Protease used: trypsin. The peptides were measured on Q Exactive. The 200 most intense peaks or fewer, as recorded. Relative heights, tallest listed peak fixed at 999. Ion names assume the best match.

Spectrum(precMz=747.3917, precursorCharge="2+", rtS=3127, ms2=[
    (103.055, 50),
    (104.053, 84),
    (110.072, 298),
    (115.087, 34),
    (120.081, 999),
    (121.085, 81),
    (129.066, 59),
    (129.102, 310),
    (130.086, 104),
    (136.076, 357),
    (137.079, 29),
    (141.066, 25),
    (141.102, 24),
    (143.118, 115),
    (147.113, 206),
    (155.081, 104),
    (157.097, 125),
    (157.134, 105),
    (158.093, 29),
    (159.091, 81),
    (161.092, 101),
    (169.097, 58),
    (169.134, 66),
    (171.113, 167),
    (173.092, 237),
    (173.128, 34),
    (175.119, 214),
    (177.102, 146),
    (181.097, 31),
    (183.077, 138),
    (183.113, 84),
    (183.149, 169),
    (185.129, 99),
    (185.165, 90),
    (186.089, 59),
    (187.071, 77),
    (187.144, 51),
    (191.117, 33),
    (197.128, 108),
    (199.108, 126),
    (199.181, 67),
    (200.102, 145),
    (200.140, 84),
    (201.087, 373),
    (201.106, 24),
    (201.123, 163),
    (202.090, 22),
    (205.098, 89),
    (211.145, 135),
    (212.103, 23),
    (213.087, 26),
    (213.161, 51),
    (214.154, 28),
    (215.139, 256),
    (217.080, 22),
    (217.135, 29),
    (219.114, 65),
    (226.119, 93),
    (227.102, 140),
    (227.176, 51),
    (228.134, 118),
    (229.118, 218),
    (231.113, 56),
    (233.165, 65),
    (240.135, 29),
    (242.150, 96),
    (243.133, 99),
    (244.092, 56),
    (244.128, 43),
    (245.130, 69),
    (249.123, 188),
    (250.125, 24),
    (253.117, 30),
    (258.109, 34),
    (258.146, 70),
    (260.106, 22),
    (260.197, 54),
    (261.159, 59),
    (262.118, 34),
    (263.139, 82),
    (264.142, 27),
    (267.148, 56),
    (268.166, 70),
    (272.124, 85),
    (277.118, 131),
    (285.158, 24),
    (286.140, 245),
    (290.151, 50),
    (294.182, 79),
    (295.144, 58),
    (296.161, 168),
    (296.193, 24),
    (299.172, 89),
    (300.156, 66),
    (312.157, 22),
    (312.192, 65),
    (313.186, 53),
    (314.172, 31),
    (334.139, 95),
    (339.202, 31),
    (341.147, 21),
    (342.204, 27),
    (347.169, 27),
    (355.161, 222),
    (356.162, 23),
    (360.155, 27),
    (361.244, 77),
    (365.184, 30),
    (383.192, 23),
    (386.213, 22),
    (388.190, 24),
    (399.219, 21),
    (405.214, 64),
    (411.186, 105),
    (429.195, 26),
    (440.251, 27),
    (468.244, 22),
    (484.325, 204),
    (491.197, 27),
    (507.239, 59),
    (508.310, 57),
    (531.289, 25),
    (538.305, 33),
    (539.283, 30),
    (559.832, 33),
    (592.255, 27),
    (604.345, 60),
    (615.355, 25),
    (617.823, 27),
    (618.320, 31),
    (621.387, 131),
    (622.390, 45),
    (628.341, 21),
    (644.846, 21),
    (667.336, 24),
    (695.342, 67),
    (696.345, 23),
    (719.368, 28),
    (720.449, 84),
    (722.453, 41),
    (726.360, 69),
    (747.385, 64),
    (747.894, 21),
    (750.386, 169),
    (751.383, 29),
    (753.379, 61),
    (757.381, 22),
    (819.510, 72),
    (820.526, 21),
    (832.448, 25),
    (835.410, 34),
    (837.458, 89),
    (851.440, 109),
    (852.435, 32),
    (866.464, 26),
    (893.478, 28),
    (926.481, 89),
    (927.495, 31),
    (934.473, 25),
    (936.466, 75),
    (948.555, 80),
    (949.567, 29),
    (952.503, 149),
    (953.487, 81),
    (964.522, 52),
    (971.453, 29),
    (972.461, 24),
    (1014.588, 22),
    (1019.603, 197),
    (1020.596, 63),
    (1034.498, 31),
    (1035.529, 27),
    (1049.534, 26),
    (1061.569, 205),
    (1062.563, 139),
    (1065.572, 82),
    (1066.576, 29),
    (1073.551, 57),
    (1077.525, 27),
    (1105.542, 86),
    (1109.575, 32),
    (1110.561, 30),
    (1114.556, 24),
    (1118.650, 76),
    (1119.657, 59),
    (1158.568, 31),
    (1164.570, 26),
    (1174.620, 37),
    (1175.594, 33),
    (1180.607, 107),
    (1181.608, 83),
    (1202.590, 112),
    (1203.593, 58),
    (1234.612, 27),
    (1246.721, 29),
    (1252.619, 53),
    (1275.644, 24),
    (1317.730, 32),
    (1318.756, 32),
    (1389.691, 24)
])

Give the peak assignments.
y1: 147.113
y2: 260.197
y3: 361.244
y4: 508.310
y5: 621.387
y6: 722.453
y7: 837.458
y8: 952.503
y9: 1065.572
y10: 1180.607
b2: 201.087
b3: 314.172
b4: 429.195
y1-H2O: 129.102
y1-NH3: 130.086
y8-H2O: 934.473
y8-NH3++: 468.244
b2-H2O: 183.077
b3-H2O: 296.161
b4-H2O: 411.186
a2: 173.092
precursor++: 747.385
internal ALD: 300.156
internal LDL: 342.204
immonium F: 120.081
immonium F iso1: 121.085
b2 iso1: 202.090
y5 iso1: 622.390
y9 iso1: 1066.576
y10 iso1: 1181.608

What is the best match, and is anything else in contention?
EALDLDDTLFTLK - very high
Apparently also in the isolation window: VGEFPITPDFMLK [z=2] - b2 157.097, b3 286.140, y4 538.305, y6 750.386, y8 964.522, y9 1061.569